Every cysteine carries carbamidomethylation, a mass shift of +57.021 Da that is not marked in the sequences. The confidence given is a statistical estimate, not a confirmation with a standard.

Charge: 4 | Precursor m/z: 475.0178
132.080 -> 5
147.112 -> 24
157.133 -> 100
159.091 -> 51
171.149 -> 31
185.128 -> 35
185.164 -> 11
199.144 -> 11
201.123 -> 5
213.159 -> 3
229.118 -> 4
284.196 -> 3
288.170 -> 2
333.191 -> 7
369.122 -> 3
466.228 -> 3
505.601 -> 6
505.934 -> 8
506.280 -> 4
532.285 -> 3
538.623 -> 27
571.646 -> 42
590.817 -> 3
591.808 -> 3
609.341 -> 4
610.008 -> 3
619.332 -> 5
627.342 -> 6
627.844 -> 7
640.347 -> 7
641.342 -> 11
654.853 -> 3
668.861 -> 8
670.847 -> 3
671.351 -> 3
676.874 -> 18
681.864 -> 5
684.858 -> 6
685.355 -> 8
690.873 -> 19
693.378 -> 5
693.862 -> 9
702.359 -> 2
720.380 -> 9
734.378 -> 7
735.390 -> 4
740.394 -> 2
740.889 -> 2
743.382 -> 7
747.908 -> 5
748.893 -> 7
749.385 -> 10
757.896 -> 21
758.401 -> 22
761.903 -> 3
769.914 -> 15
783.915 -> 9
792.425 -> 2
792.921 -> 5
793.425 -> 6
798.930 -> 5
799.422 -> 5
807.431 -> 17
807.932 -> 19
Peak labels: 147.112 -> y1 | 333.191 -> y2 | 693.378 -> y11(2+) | 757.896 -> y12(2+) | 505.601 -> y12(3+) | 807.431 -> y13(2+) | 538.623 -> y13(3+) | 571.646 -> y14(3+) | 609.341 -> y15(3+) | 185.128 -> b2 | 284.196 -> b3 | 684.858 -> y11-NH3(2+) | 748.893 -> y12-H2O(2+) | 749.385 -> y12-NH3(2+) | 157.133 -> a2 | 171.149 -> VV-CO internal | 185.164 -> LV-CO internal | 199.144 -> VV internal | 201.123 -> VE-CO internal | 213.159 -> LV internal | 229.118 -> VE internal | 159.091 -> Imm-W | 505.934 -> y12(3+) M+1 | 685.355 -> y11-NH3(2+) M+1 | 758.401 -> y12(2+) M+1 | 807.932 -> y13(2+) M+1
Ranked matches:
1. ALVVEMSRPRPLNTWK (prob. 90%)
PTMs: none
Elemental formula: C85H141N25O22S
Precursor error: +0.9 ppm
Explained intensity: 68%
Bond coverage: 7 of 15
Protein: RNA-binding protein 14 (RBM14, Q96PK6)
Position in protein: 65-80
Observed mass: 1896.042 Da

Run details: The biological material was derived from Homo sapiens. Sample conditions: material: cultured cells; fraction: HILIC fraction 10. Proteins were digested with trypsin. The experiment used HCD for fragmentation.